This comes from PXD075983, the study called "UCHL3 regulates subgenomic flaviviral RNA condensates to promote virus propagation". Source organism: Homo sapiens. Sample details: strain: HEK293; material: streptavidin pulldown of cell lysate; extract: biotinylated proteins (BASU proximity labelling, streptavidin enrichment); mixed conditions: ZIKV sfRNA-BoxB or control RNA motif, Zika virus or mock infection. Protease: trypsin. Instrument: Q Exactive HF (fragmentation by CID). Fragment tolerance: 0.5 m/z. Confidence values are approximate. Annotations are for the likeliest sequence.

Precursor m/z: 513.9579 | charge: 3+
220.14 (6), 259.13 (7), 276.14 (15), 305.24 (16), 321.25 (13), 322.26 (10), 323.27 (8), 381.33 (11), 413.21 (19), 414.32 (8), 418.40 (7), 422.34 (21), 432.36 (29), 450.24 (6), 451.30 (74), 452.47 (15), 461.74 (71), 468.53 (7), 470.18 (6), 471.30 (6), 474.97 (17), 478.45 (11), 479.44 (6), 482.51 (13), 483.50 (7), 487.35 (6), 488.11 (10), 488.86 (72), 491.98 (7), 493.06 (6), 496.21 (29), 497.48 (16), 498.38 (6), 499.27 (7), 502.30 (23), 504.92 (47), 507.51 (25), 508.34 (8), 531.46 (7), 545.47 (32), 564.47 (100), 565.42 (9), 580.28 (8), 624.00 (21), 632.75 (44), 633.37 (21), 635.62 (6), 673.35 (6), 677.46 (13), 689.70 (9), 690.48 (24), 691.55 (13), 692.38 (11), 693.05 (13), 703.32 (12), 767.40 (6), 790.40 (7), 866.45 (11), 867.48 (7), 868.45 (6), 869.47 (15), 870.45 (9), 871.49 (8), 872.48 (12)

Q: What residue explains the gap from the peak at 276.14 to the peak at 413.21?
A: Gap of 137.07 observed, consistent with residue mass 137.06 for histidine (H).

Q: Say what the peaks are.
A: 259.13 [b2-NH3]; 276.14 [b2]; 413.21 [b3]; 432.36 [b7++]; 451.30 [y1]; 452.47 [y1 isotope]; 488.86 [b8++]; 545.47 [b9++]; 564.47 [y2 or y7++]; 632.75 [y8++]; 677.46 [y3]

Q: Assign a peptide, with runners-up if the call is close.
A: FQHPSHELLK[TMTpro]
Estimated confidence: 98%